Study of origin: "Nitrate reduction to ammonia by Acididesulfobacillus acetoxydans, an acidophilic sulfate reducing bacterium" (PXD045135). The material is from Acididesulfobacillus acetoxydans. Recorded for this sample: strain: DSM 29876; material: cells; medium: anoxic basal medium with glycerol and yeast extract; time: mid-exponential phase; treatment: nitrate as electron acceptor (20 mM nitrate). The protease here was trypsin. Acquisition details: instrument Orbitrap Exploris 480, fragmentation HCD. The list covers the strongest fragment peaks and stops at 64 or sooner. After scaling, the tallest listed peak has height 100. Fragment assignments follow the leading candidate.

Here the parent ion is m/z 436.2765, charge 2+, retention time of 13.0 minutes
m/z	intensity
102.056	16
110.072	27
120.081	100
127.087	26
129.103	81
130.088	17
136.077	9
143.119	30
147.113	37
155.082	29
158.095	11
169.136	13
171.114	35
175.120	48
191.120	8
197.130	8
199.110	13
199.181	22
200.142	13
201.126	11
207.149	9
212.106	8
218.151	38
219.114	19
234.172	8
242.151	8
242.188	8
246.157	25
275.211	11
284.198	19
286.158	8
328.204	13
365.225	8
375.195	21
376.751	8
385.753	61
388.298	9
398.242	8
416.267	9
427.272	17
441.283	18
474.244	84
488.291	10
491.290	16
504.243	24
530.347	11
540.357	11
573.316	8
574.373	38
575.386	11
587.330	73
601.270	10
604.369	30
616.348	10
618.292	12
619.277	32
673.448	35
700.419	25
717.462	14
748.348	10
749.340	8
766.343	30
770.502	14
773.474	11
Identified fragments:
147.11,y1
275.21,y2
388.30,y3
574.37,y4
673.45,y5
770.50,y6
385.75,y6^2+
199.11,b2
129.10,y1-H2O
130.09,y1-NH3
171.11,a2
427.27,parent-H2O^2+
Match: TPVWLKK
Probability: 0.99
Mods: none
Elemental formula: C43H70N10O9
Calculated mass: 870.5327 Da
Matched intensity: 26%
Bonds covered: 6 of 6
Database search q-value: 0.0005
From protein: 3-hydroxybutyryl-CoA dehydrogenase (DEACI_1874, A0A8S0WY01)
Protein positions: 181-187
Residues whose order the peaks leave open: none